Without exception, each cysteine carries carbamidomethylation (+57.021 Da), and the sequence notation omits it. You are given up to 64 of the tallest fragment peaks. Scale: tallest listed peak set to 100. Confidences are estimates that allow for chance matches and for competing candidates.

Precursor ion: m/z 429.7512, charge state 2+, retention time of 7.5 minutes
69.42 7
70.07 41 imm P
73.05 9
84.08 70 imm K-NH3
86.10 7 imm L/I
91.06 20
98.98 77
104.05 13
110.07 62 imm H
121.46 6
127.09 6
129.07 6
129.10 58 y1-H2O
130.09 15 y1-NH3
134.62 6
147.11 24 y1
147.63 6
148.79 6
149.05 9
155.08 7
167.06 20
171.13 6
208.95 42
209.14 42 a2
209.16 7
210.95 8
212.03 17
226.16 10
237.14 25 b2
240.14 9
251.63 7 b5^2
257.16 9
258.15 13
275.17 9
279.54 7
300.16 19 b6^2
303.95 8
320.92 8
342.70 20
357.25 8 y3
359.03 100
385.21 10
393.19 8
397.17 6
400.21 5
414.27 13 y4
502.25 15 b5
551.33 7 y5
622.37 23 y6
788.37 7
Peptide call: HVAHGPLK, secure, 99%
Mods: none; Formula: C39H63N13O9; Precursor mass error: +0.8 ppm; From protein: Microtubule-associated protein (Map4, A0A0G2JFH2); Position in protein: 163-170; Organism: Mus musculus; Observed mass: 857.488 Da; Order taken from the database: H1-V2

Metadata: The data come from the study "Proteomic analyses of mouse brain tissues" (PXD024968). Sample from Mus musculus. enzyme=trypsin. Fragmentation: HCD; instrument: Q Exactive HF.